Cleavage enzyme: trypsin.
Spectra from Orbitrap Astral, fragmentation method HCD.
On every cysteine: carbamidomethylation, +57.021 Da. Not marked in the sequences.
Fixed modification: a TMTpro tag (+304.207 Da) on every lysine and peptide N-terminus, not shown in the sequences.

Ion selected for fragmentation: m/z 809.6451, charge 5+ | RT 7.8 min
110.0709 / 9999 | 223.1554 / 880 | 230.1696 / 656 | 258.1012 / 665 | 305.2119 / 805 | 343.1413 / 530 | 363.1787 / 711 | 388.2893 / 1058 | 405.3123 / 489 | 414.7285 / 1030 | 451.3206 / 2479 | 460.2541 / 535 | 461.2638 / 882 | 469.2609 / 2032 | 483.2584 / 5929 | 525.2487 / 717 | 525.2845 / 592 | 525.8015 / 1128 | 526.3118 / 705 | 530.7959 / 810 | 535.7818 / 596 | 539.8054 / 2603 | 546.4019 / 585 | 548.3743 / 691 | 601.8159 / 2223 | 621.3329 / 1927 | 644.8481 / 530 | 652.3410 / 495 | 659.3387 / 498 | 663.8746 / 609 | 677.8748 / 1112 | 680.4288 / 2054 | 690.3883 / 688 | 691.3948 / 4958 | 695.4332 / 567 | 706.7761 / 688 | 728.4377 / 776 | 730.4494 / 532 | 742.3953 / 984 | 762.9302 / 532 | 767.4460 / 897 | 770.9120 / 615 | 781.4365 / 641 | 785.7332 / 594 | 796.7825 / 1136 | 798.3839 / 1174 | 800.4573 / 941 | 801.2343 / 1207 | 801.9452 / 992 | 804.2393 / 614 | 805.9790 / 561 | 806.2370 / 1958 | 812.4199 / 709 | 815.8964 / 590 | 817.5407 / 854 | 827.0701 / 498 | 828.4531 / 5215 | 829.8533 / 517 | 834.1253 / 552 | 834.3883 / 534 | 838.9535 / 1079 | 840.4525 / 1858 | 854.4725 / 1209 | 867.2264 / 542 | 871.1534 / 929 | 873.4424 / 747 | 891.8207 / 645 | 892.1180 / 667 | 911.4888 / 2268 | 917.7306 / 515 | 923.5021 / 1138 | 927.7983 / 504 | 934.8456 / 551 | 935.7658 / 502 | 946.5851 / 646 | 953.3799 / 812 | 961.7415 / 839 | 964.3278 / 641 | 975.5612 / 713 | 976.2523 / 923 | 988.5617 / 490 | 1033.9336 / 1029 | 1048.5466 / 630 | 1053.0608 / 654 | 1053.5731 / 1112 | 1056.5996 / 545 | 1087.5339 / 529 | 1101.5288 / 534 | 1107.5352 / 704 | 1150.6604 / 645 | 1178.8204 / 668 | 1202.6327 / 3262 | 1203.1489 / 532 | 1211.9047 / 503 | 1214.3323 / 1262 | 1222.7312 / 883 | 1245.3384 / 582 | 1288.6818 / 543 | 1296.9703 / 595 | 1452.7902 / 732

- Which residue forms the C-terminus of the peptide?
  K, lysine.

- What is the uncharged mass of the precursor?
  With 1.00728 as the proton mass, (m/z − 1.00728) × 5 = 4043.189 Da.

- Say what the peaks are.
  * 110.0709 = imm H
* 483.2584 = b6^2
* 828.4531 = b5
* 691.3948 = b4
* 1202.6327 = y8
* 539.8054 = b7^2
* 451.3206 = y1
* 911.4888 = y5
* 601.8159 = y8^2
* 680.4288 = y3
* 806.2370 = p-NH3^5
* 621.3329 = b8^2
* 840.4525 = y4
* 854.4725 = y18^3
* 677.8748 = b9^2
* 414.7285 = b5^2
* 742.3953 = b10^2
* 800.4573 = a5
* 767.4460 = b15^3
* 530.7959 = b7-H2O^2
* 305.2119 = whole tag
* 363.1787 = int PGHA
* 812.4199 = b12-H2O^2
* 548.3743 = a3
* 1150.6604 = b15^2
* 1048.5466 = y6
* 770.9120 = b11^2
* 815.8964 = y12-NH3^2
* 343.1413 = int PNM
* 652.3410 = y9^2

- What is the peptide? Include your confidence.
  ALSDHHIYLEGTLLKPNMVTPGHACTQK
Chance of being right: 0.99

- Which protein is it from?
  Fructose-bisphosphate aldolase A (ALDOA, P04075), residues 216 to 243.

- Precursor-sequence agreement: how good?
  Calc. m/z 809.6454, error -0.4 ppm.

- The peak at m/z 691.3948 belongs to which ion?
  Peak at m/z 691.3948, assigned b4: the first 4 residues (ALSD), charge 1+.